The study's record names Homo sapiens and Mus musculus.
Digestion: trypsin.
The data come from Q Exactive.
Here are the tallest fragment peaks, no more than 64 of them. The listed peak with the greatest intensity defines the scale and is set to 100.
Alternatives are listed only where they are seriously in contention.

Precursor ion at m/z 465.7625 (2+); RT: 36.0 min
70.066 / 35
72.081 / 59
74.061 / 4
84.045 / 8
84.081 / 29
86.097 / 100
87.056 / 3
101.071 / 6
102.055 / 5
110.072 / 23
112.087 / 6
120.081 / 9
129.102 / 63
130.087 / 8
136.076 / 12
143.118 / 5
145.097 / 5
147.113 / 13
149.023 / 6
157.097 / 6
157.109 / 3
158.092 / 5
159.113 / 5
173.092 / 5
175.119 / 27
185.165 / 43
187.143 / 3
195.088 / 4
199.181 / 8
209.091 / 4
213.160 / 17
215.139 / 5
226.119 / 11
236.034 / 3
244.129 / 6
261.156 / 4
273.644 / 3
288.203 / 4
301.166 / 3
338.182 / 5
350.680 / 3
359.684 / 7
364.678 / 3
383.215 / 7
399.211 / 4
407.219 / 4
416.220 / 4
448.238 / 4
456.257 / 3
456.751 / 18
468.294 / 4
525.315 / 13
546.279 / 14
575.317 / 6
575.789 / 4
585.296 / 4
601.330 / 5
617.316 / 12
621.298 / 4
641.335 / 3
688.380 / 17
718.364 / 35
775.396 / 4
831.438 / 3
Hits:
1. VLTAYAHR (prob. 0.99)
Calculated monoisotopic mass: 929.5083 Da | Precursor error: +2.3 ppm | Bond coverage: 5 of 7 | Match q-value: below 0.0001 | Measured neutral mass: 929.510 Da | Residues the ladder does not order: V1-L2, A6-H7
Fragment assignments:
mz,ion
175.119,y1
383.215,y3
546.279,y4
273.644,y4²⁺
617.316,y5
718.364,y6
359.684,y6²⁺
213.160,b2
157.109,y1-H2O
158.092,y1-NH3
350.680,y6-H2O²⁺
407.219,y7-H2O²⁺
601.330,b6-H2O
185.165,a2
145.097,internal TA-CO
173.092,internal TA
187.143,internal LT-CO
215.139,internal LT
72.081,Imm-V
74.061,Imm-T
86.097,Imm-L/I
110.072,Imm-H
112.087,Imm-R-NH3
136.076,Imm-Y